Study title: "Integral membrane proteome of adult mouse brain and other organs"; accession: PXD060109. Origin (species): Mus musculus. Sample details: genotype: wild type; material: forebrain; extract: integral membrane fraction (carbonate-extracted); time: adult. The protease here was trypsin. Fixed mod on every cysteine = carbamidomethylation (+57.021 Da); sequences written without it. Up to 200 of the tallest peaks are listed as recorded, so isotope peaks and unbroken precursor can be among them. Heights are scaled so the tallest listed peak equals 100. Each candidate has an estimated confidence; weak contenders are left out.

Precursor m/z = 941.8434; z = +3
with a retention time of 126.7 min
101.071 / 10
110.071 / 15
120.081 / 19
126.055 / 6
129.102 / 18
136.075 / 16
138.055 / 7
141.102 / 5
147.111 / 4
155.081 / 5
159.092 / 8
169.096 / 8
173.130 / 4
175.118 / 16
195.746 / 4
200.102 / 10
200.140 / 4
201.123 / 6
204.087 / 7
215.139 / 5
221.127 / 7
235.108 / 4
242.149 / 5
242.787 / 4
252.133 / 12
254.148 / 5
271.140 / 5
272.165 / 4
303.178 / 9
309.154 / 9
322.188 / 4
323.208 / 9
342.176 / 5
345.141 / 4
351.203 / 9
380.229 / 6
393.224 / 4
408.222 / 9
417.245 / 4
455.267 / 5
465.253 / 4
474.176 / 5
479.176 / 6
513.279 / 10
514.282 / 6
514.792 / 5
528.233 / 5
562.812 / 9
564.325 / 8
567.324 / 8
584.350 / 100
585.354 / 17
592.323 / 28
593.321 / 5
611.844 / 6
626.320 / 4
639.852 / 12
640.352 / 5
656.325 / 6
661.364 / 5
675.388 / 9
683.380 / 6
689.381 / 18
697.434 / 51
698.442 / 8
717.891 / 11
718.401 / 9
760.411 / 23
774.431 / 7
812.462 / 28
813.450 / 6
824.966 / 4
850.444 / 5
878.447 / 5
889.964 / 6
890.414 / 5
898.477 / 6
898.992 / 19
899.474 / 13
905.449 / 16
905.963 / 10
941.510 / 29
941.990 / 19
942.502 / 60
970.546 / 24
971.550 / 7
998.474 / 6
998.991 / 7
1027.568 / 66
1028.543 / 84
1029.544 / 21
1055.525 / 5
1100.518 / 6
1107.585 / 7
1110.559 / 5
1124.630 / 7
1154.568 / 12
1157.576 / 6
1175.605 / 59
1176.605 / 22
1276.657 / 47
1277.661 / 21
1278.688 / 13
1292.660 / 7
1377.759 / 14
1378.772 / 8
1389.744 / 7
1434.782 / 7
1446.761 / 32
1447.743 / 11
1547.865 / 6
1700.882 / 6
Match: AQAALHPAPLGPPGVGLTFSEDIPALQR, near certain
PTMs: none; Molecular formula: C128H203N35O37; Theoretical neutral mass: 2822.5079 Da; Precursor error: +0.2 ppm; Share of listed intensity explained: 70%; From protein: Leucine zipper putative tumor suppressor 1 (Lzts1, P60853); Position in protein: 478-505; Taxon: Mus musculus; Neutral mass: 2822.508 Da; Stretches of unproven order: A1-Q2, P9-L10, P13-G14, S20-E21, P24-L26
Ion assignments: 101.07 = Imm-Q, 110.07 = Imm-H, 120.08 = Imm-F, 141.10 = internal PA-CO, 155.08 = internal GP, 169.10 = internal PA, 175.12 = y(1), 200.10 = b(2), 215.14 = internal LT, 235.11 = internal FS, 242.15 = internal LQ, 252.13 = internal GPP, 254.15 = internal PGV, 271.14 = b(3), 303.18 = y(2), 309.15 = internal GPPG, 322.19 = internal ALH, 342.18 = b(4), 351.20 = internal PPGV, 393.22 = internal AALH, 408.22 = internal PPGVG, 455.27 = b(5), 479.18 = internal FSED, 562.81 = b(12)^2, 564.33 = a(6), 567.32 = y(5)-NH3, 584.35 = y(5), 585.35 = y(5) iso1, 592.32 = b(6), 593.32 = b(6) iso1, 639.85 = b(14)^2, 640.35 = b(14)^2 iso1, 689.38 = b(7), 697.43 = y(6), 698.44 = y(6) iso1, 717.89 = b(16)^2, 760.41 = b(8), 774.43 = b(17)^2, 812.46 = y(7), 824.97 = b(18)^2, 850.44 = y(16)^2, 889.96 = y(17)-H2O^2, 898.99 = y(17)^2, 970.55 = b(10), 971.55 = b(10) iso1, 1027.57 = b(11), 1028.54 = y(9), 1029.54 = y(9) iso1, 1055.53 = b(22)-NH3^2, 1107.59 = b(12)-NH3, 1124.63 = b(12), 1157.58 = y(10)-H2O, 1175.61 = y(10), 1176.61 = y(10) iso1, 1276.66 = y(11), 1277.66 = y(11) iso1, 1278.69 = b(14), 1377.76 = b(15), 1378.77 = b(15) iso1, 1389.74 = y(12), 1434.78 = b(16), 1446.76 = y(13), 1547.87 = b(17)